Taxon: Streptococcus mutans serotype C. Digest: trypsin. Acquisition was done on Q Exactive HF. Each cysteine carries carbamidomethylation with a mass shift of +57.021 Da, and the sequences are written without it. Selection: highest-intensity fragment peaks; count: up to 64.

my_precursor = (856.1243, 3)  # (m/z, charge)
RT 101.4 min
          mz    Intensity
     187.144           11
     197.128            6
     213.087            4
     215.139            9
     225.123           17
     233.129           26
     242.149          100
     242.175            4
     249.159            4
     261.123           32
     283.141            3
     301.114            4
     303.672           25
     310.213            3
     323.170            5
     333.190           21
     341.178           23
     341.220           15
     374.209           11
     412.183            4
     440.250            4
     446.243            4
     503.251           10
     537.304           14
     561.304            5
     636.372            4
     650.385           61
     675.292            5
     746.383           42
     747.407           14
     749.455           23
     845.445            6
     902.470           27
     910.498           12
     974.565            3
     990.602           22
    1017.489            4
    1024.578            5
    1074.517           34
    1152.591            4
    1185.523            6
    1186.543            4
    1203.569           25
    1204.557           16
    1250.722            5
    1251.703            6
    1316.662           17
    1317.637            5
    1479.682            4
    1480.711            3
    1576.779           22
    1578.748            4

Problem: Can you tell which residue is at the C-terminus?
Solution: Lysine [K].

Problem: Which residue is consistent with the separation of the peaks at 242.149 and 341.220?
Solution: For a gap of 99.071, the match is valine (V), with residue mass 99.068.

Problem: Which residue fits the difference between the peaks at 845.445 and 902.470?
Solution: The distance between the peaks is 57.025, which fits the residue mass of glycine (G), 57.021.

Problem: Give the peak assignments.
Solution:
333.19: y2
561.30: y4
746.38: y6
845.45: y7
902.47: y8
1017.49: y9
1074.52: y10
1203.57: y11
1316.66: y12
1479.68: y13
1576.78: y14
242.15: b2
341.22: b3
990.60: b9
1250.72: b11
1186.54: y11-NH3
225.12: b2-NH3
197.13: int(VP)
213.09: int(PD)
233.13: int(PY-CO)
261.12: int(PY)
301.11: int(GQD)
310.21: int(PVI)
374.21: int(IPY)
440.25: int(VPDK)
503.25: int(PYIE)
537.30: int(PDKPV)
650.39: int(PDKPVI)

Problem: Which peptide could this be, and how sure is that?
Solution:
#1 LQVPDKPVIPYIEGDGVGQDIWK [very strong]